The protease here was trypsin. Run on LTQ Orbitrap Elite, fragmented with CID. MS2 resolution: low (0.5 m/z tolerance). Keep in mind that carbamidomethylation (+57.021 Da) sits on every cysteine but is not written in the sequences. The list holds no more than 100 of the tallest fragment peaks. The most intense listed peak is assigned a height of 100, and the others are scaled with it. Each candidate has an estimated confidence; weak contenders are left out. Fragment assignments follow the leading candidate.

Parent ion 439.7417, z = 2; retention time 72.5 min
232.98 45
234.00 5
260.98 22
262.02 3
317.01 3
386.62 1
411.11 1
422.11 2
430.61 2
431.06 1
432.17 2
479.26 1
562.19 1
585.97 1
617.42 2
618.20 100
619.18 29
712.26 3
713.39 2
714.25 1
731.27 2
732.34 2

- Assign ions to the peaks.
  317.01 (y3 +GLK) | 618.20 (y5 +WD) | 731.27 (y6 +I) | 260.98 (b2 +FI) | 562.19 (b4 +WD) | 232.98 (a2)

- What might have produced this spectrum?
  FIWDGLK
Reliability: 0.99
Other contenders: n/a